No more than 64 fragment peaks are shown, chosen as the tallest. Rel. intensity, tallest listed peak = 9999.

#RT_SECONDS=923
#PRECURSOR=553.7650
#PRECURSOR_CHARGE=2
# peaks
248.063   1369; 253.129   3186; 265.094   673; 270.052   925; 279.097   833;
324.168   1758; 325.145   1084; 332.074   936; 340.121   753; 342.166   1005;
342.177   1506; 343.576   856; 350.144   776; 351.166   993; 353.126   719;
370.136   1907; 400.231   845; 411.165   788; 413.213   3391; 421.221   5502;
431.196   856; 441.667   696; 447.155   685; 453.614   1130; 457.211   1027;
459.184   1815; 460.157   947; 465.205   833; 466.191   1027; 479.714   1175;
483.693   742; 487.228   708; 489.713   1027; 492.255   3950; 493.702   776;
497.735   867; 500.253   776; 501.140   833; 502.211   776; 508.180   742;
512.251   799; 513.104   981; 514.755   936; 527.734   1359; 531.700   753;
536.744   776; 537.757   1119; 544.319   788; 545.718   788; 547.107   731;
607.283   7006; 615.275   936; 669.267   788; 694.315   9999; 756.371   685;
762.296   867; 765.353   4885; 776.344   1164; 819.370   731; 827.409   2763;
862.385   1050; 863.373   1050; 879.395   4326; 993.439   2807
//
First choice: LNNASDAPAPH (confident, 99%)
Theoretical neutral mass: 1105.5152 Da | Intensity explained: 50% | Bonds covered: 9 of 10 | Precursor neutral mass: 1105.515 Da | Order not shown by the fragments: P10-H11
Identified fragments:
y2: 253.129
y3: 324.168
b3: 342.177
b4: 413.213
y4: 421.221
y9-H2O^2+: 431.196
y5: 492.255
y6: 607.283
b6: 615.275
y7: 694.315
y8: 765.353
y9: 879.395
y10: 993.439

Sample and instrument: The sample material stems from Caulobacter vibrioides NA1000. The sample: strain: NA1000; material: whole cells. Proteolytic enzyme: trypsin. Acquired on timsTOF Pro.